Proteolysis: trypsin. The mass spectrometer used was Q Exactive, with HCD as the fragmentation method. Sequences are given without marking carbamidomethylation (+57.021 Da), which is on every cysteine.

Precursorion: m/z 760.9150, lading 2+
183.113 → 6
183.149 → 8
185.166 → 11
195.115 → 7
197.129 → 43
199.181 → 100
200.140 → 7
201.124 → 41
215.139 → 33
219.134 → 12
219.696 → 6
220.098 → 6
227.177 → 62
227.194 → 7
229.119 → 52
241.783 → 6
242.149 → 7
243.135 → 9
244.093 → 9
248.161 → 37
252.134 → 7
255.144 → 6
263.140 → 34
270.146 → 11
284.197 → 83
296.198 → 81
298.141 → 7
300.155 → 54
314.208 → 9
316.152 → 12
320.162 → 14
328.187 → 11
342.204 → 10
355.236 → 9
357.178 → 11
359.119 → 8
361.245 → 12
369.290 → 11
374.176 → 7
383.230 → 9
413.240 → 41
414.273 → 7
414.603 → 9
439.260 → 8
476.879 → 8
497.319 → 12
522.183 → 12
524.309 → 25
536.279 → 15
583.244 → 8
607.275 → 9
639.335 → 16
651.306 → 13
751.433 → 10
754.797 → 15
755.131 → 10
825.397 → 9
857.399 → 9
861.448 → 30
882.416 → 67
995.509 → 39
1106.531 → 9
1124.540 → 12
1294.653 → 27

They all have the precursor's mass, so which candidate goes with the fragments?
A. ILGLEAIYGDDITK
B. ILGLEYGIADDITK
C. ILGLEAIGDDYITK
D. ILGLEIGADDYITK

D, namely ILGLEIGADDYITK. The matched b and y ions number 7 for A, 7 for B, 9 for C and 11 for D.

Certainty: very high
Marked peaks: a2 at 199.18, b2 at 227.18, int. IGA at 242.15, int. GAD at 244.09, y2 at 248.16, b3 at 284.20, int. GLE at 300.16, int. IGAD at 357.18, int. GADD at 359.12, y3 at 361.25, int. LGLE at 413.24, y4 at 524.31, y5 at 639.34, y7 at 825.40, y8 at 882.42, y9 at 995.51, y10-H2O at 1106.53, y10 at 1124.54, y12 at 1294.65